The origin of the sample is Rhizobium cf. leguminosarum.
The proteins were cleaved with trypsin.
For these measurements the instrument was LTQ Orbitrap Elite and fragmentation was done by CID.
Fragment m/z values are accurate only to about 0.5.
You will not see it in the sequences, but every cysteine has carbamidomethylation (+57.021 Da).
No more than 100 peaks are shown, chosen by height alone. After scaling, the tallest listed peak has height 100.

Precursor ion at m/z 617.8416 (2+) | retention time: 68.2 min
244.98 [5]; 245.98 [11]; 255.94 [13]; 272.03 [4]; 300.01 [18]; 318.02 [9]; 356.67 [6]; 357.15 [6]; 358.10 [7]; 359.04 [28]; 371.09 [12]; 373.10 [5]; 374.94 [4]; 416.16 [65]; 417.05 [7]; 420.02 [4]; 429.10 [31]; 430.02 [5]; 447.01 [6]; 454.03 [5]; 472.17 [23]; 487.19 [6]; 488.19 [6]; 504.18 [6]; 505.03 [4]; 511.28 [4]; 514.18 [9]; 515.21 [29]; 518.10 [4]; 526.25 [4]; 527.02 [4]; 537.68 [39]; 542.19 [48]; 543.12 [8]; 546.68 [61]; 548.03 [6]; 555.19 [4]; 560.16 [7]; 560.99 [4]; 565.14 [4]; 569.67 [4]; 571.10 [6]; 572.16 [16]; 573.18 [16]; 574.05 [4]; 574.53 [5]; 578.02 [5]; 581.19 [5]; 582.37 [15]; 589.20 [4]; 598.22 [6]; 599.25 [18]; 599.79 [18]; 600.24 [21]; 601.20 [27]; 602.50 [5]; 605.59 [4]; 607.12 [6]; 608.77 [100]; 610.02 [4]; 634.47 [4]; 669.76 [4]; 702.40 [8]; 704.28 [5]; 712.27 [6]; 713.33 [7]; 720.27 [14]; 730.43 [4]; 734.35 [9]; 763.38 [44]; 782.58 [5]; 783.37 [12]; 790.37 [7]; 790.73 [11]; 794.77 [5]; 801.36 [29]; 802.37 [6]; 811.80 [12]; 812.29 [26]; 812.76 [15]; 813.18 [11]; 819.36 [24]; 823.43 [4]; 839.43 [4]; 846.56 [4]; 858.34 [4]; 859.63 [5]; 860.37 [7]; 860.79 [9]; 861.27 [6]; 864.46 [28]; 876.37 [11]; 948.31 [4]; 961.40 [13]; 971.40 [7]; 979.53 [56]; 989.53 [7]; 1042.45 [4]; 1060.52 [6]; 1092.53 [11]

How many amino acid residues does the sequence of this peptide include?
12 residues.

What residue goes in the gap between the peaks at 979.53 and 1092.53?
Gap: 113.00 | Match: leucine or isoleucine (L/I) | Residue mass: 113.08

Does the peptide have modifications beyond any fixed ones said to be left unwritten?
No reportable modification.

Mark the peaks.
245.98 y2, 359.04 y3, 371.09 b4, 416.16 y4, 417.05 y4 M+1, 472.17 b5, 515.21 y5, 546.68 y10^2+, 582.37 y11^2+, 599.25 y6-17, 601.20 b6-18, 608.77 precursor-18^2+, 720.27 b7, 763.38 y7, 801.36 b8-18, 802.37 b8-18 M+1, 819.36 b8, 858.34 b9-18, 864.46 y8, 876.37 b9, 961.40 y9-18, 971.40 b10-18, 979.53 y9, 989.53 b10, 1042.45 b11-18, 1060.52 b11, 1092.53 y10

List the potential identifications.
AAIDTFTVGLAR
Chance of being right: 99%

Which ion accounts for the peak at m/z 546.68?
m/z 546.68 is identified as y10^2+, representing the last 10 residues (IDTFTVGLAR), charge 2+.

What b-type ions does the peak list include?
b4, b5, b7, b8, b9, b10 and b11.

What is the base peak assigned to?
It is precursor-18^2+ at m/z 608.77: the whole peptide after loss of water.

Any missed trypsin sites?
None.